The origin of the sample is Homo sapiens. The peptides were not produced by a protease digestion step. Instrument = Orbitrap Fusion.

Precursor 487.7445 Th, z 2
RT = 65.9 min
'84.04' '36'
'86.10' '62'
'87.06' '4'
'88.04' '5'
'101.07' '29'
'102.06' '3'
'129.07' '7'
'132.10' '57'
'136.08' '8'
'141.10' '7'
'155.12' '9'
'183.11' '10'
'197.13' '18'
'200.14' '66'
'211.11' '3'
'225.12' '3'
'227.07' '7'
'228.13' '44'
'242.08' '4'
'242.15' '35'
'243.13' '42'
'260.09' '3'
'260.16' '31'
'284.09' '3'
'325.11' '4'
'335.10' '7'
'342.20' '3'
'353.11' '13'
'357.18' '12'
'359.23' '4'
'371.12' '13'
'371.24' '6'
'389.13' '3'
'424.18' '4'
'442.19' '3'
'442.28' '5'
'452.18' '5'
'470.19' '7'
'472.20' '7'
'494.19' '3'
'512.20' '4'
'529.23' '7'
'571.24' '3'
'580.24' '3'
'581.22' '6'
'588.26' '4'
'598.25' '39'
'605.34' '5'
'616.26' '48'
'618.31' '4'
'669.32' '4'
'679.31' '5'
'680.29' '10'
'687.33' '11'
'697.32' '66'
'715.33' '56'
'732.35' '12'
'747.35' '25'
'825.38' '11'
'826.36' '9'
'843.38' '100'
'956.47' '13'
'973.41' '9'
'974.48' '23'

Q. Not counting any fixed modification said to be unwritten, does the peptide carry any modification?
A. The answer is no.

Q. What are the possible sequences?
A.
1) NIEDGSVQL [firm]

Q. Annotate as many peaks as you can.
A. y1 (132.10) | y2 (260.16) | y3 (359.23) | y6 (618.31) | y7 (747.35) | b2 (228.13) | b3 (357.18) | b4 (472.20) | b5 (529.23) | b6 (616.26) | b7 (715.33) | b8 (843.38) | y2-H2O (242.15) | y2-NH3 (243.13) | y3-NH3 (342.20) | b2-NH3 (211.11) | b5-NH3 (512.20) | b6-H2O (598.25) | b7-H2O (697.32) | b8-H2O (825.38) | b8-NH3 (826.36) | a1 (87.06) | a2 (200.14) | a6 (588.26) | a7 (687.33) | p (974.48) | internal DGS-H2O (242.08) | internal DGS (260.09) | internal EDGS (389.13) | immonium E-H2O (84.04) | immonium L/I (86.10) | immonium D (88.04) | immonium Q (101.07) | immonium E (102.06)

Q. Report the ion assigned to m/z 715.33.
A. The signal at m/z 715.33 corresponds to b7, namely the first 7 residues (NIEDGSV), charge 1+.

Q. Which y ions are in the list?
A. y1, y2, y3, y6 and y7.

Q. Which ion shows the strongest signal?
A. The m/z 843.38 peak is b8, meaning the first 8 residues (NIEDGSVQ), charge 1+.